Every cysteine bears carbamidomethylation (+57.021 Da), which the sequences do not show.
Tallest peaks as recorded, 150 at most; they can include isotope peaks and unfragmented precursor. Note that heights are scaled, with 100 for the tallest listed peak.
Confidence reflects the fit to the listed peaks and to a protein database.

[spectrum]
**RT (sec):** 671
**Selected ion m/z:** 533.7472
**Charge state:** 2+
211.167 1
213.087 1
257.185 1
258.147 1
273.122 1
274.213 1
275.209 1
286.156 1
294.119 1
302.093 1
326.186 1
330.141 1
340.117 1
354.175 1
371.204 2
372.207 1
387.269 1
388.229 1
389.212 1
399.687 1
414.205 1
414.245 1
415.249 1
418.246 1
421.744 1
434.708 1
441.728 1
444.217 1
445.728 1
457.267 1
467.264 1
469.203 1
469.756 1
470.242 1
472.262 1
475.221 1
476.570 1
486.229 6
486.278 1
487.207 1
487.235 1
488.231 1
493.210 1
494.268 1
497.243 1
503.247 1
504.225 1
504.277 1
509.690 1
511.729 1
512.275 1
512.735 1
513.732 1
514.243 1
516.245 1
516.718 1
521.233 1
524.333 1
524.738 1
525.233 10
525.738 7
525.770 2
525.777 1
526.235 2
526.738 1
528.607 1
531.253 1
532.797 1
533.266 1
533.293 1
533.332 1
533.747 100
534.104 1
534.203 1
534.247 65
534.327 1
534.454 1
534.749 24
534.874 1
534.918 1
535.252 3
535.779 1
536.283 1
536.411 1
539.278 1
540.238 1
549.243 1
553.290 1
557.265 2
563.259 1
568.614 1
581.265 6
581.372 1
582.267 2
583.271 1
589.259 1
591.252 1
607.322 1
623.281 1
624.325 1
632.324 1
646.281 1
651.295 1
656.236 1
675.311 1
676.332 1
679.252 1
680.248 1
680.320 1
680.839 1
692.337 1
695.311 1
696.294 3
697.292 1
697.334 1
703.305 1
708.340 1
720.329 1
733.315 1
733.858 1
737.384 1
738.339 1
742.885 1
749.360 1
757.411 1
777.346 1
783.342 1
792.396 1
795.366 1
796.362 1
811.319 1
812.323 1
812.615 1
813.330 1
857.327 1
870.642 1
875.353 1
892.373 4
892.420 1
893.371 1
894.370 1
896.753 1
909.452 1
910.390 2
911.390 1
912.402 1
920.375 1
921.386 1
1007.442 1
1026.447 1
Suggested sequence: RVDDAYGDR
Certainty: very high, 99%
Calculated mass: 1065.4839 Da
Precursor mass error: -3.8 ppm
Matched intensity: 89%
Bond coverage: 8 of 8
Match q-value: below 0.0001
Residues the ladder does not order: none
Fragment matches: 273.122 is y2-NH3, 330.141 is y3-NH3, 354.175 is b3-NH3, 371.204 is b3, 372.207 is b3 isotope, 469.203 is b4-NH3, 486.229 is b4, 487.235 is b4 isotope, 493.210 is y4-NH3, 524.738 is prec-H2O^2+, 525.233 is prec-NH3^2+, 525.738 is prec-NH3^2+ isotope, 526.235 is prec-NH3^2+ 2nd isotope, 526.738 is prec-NH3^2+ 3rd isotope, 533.747 is prec^2+, 534.247 is prec^2+ isotope, 534.749 is prec^2+ 2nd isotope, 535.252 is prec^2+ 3rd isotope, 540.238 is b5-NH3, 557.265 is b5, 563.259 is y5-H2O, 581.265 is y5, 582.267 is y5 isotope, 583.271 is y5 2nd isotope, 692.337 is a6, 696.294 is y6, 697.292 is y6 isotope, 703.305 is b6-NH3, 720.329 is b6, 749.360 is a7, 777.346 is b7, 811.319 is y7, 812.323 is y7 isotope, 813.330 is y7 2nd isotope, 875.353 is b8-NH3, 892.373 is b8, 893.371 is b8 isotope, 894.370 is b8 2nd isotope, 910.390 is y8, 911.390 is y8 isotope

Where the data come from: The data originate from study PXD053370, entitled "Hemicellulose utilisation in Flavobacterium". The sample material stems from Flavobacterium sp. F52. Cultures harvested at mid-late growth, lysed by boiling in LDS buffer, single SDS-PAGE gel band excised, reduced/alkylated, trypsin digested; nanoLC-ESI-MS/MS on Orbitrap Fusion, 60 min gradient, 25 cm column; MaxQuant LFQ. The digesting enzyme was trypsin. Acquisition was done on Orbitrap Fusion.